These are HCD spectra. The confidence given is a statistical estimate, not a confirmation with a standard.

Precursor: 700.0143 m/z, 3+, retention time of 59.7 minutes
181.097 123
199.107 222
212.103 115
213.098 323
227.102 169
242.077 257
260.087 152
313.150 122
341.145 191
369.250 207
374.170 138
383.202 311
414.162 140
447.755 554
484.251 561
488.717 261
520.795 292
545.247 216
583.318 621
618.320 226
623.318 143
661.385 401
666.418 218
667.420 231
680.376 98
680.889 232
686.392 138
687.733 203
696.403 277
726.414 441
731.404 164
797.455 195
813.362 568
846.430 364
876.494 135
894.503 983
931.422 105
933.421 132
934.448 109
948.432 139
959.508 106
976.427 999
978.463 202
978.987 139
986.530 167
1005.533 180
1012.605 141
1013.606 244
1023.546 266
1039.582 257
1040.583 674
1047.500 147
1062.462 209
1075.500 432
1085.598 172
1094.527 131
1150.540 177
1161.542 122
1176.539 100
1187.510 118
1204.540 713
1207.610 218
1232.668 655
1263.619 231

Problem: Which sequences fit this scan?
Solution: [Carbamyl]-VMDRPGNYVEPTIVTGLGH
Est. probability: 0.99
Other contenders: none

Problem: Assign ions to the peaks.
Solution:
mz,ion
213.098,y2
383.202,y4
484.251,y5
583.318,y6
696.403,y7
797.455,y8
894.503,y9
447.755,y9++
1023.546,y10
545.247,b4
813.362,b7
976.427,b8
488.717,b8++
1075.500,b9
1204.540,b10
876.494,y9-H2O
1005.533,y10-H2O
1187.510,b10-NH3
948.432,a8
1047.500,a9
1176.539,a10
181.097,int PT-H2O
199.107,int PT
227.102,int EP